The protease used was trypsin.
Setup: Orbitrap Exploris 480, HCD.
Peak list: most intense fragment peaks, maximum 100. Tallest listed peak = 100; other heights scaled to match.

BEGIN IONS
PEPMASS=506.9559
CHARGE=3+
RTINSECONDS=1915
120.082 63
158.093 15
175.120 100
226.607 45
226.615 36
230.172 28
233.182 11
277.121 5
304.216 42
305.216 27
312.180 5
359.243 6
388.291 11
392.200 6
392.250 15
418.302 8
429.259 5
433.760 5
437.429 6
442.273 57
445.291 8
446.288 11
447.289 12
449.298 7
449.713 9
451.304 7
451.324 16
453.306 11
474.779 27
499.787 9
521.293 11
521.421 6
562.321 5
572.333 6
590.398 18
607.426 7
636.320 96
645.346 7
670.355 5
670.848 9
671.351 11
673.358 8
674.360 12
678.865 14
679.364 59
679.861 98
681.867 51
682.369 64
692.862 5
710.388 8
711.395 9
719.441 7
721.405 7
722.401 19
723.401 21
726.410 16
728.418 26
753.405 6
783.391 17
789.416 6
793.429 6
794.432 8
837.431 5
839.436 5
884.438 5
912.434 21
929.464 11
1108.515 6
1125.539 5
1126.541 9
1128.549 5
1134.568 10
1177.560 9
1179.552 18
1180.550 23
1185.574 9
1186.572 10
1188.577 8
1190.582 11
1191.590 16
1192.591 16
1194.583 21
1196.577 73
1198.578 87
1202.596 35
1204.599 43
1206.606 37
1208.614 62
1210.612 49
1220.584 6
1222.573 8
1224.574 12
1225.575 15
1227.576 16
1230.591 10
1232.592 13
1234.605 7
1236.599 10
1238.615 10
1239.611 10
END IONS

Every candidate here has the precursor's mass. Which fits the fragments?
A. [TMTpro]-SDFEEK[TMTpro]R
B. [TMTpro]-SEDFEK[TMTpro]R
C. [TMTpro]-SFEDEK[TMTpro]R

Result: B, [TMTpro]-SEDFEK[TMTpro]R.

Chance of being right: 99%
Interpreted peaks: immonium F = 120.08, y1-NH3 = 158.09, y1 = 175.12, y2++ = 304.22, intact tag = 305.22, b1 = 392.25, y4-NH3++ = 433.76, y4++ = 442.27, y5++ = 499.79, b2 = 521.29, y2-NH3 = 590.40, y2 = 607.43, b3 = 636.32, y3-NH3 = 719.44, b4 = 783.39, a5 = 884.44, b5 = 912.43